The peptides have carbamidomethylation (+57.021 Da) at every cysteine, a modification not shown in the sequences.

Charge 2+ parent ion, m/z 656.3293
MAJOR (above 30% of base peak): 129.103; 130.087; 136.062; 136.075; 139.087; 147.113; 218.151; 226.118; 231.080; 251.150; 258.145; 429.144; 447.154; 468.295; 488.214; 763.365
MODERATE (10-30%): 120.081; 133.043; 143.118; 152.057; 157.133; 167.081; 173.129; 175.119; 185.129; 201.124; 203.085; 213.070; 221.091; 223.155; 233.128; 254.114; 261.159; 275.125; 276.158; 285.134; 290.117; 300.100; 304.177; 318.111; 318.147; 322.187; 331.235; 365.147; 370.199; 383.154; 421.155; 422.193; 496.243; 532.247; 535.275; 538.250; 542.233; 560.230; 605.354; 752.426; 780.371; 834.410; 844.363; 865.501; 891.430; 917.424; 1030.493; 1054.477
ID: (+26)-M(ox)GSEIFHHLAK, probability 85%
Modifications: an acetaldehyde adduct on the N-terminus and oxidation on M1; Monoisotopic mass: 1310.6441 Da; Explained intensity: 52%; Source protein: Enolase (eno, B4EUF7); Taxon: Proteus mirabilis
Peak annotations: 120.081 [Imm-F], 129.103 [y1-H2O], 130.087 [y1-NH3], 147.113 [y1], 167.081 [b2-CH4SO], 201.124 [y2-NH3], 203.085 [a2], 213.070 [b2-H2O], 218.151 [y2], 231.080 [b2], 254.114 [b3-CH4SO], 290.117 [a3], 300.100 [b3-H2O], 318.111 [b3], 322.187 [internal-HLA], 331.235 [y3], 383.154 [b4-CH4SO], 422.193 [internal-FHH], 429.144 [b4-H2O], 447.154 [b4], 468.295 [y4], 496.243 [b5-CH4SO], 532.247 [a5], 535.275 [internal-IFHH], 542.233 [b5-H2O], 560.230 [b5], 605.354 [y5], 752.426 [y6], 780.371 [b7-CH4SO], 844.363 [b7], 865.501 [y7], 917.424 [b8-CH4SO]

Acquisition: Species listed for the study: Candida albicans and Proteus mirabilis HI4320. Conditions of this sample: strain: HI4320; medium: KBM cell culture medium; treatment: none (unconditioned medium); time: 5 h. Protease used: trypsin. The instrument used was Q Exactive HF.